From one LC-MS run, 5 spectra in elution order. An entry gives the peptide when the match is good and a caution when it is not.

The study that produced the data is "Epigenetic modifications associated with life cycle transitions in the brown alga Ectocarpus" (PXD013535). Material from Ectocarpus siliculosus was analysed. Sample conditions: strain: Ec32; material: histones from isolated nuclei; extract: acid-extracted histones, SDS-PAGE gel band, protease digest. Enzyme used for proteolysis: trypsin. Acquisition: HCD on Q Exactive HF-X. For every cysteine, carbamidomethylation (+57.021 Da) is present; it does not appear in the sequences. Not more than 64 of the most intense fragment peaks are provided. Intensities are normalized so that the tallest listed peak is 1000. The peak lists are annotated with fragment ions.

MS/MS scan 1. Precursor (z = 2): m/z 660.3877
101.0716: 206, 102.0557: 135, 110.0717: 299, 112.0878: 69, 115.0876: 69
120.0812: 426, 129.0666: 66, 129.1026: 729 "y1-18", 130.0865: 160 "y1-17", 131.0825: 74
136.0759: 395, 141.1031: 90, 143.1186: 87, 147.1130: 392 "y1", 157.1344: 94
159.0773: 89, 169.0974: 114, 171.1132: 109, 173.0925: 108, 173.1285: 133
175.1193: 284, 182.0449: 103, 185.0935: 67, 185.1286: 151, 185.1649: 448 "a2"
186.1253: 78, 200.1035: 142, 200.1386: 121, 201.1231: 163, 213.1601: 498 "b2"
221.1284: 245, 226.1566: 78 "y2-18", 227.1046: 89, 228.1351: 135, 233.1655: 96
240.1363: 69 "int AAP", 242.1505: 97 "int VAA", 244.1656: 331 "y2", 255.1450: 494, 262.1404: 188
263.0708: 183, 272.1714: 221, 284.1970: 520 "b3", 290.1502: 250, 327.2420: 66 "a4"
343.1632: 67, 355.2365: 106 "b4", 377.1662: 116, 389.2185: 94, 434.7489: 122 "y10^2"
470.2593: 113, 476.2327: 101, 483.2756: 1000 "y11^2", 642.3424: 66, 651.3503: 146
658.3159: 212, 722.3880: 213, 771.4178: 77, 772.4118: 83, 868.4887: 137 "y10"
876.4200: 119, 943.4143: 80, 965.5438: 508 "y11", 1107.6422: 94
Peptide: LVAAPPAATAAAAPK
Conf.: 0.90
Next best: nothing close
Elemental formula: C60H102N16O17
Bond coverage: 6 of 14

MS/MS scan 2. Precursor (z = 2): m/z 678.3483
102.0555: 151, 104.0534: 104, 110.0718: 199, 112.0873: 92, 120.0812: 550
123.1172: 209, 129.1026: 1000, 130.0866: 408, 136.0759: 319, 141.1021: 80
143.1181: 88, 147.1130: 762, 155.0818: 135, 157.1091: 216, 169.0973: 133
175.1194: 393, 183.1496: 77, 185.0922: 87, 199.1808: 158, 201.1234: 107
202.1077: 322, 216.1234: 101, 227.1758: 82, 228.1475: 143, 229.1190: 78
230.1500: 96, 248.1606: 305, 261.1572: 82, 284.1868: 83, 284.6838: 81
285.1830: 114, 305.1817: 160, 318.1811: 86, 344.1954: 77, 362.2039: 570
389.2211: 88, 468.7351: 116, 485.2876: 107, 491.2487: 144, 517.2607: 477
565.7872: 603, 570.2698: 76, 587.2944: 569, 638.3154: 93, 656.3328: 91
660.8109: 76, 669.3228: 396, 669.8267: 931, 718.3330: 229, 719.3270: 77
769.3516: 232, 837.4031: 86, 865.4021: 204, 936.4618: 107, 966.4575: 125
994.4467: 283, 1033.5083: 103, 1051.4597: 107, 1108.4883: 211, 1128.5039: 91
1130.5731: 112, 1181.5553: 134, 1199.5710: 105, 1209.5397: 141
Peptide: unknown
Some peaks fit a peptide that may have been co-isolated: RAPFDMFEGGTK (2+, m/z 678.33): y1 147.1130, b2 228.1475, y2 248.1606, y3 305.1817, y4 362.2039, y5 491.2487, b5 587.2944, y6 638.3154, b6 718.3330, y7 769.3516, b7 865.4021, b8 994.4467, b9 1051.4597, b10 1108.4883, y10 1128.5039, b11 1209.5397

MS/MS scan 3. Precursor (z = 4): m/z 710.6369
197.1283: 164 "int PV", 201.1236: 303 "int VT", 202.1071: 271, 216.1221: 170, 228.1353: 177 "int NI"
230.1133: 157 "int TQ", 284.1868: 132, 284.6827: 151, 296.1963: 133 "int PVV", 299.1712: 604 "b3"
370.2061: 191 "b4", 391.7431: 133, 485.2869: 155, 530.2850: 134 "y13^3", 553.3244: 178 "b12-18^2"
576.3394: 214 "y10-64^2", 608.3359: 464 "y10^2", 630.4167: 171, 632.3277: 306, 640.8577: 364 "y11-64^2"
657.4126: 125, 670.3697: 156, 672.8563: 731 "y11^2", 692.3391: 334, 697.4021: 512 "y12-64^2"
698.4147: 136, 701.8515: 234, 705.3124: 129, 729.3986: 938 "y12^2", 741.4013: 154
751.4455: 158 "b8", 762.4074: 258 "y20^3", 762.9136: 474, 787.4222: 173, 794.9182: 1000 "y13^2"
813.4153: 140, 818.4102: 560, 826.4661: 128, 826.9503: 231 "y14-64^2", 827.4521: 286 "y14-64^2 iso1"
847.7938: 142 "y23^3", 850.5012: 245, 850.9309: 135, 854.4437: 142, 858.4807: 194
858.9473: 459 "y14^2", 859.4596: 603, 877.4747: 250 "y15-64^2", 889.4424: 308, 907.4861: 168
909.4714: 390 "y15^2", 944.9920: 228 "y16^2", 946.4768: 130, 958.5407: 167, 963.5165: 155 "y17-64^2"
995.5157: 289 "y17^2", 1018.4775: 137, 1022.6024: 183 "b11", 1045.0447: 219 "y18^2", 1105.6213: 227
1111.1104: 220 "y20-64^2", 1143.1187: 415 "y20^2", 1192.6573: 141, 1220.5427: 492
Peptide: ANIAGKPVVTATQMLESM(ox)IKNPRPTR
Conf.: 0.90
Next best: nothing close
Elemental formula: C121H211N37O37S2
Bond coverage: 12 of 25

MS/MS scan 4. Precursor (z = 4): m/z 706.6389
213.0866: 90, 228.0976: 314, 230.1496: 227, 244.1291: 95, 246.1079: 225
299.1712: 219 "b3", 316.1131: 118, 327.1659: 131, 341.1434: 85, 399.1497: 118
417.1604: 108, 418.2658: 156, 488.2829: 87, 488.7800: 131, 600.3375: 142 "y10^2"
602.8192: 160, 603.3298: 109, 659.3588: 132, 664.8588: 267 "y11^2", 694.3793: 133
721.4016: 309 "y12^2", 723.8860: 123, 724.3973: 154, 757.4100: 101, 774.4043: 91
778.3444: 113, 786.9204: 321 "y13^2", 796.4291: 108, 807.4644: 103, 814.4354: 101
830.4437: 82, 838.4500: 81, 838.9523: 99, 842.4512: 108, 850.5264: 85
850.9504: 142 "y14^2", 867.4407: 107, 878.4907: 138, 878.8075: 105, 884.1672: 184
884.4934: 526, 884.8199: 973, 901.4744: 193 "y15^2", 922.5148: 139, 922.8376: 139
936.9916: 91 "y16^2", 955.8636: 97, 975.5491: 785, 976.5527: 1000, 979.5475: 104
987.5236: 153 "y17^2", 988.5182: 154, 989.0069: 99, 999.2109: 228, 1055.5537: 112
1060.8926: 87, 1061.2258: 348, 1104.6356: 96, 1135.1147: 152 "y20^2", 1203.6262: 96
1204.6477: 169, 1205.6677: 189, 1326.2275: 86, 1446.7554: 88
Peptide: ANIAGKPVVTATQMLESMIKNPRPTR
Conf.: 0.90
Next best: nothing close
Elemental formula: C121H211N37O36S2
Bond coverage: 10 of 25

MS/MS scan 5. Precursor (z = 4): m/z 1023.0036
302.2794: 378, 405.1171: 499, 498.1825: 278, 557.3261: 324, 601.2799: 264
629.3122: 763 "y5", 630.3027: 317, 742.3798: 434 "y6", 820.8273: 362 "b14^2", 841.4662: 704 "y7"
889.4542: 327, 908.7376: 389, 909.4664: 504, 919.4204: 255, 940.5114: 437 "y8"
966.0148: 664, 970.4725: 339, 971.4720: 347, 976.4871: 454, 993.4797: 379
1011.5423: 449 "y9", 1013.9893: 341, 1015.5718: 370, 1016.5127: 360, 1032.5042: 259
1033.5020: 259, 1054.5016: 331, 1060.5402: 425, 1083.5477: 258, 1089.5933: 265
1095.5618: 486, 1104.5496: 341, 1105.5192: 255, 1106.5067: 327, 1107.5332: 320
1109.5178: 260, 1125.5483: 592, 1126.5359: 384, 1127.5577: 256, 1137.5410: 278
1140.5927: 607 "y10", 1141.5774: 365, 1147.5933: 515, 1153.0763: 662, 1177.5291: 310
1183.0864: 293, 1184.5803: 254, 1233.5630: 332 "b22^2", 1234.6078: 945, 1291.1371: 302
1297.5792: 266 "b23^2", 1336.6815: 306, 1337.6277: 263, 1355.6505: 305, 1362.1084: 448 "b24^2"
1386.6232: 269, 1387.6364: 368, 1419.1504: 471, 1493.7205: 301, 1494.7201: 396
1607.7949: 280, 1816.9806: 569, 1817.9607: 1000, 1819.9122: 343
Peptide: AM(ox)EVDEKPTEEYSDIGGLDKEIQELIEAVVLPM(ox)THK
Conf.: 0.90
Next best: nothing close
Elemental formula: C177H286N42O64S2
Bond coverage: 10 of 35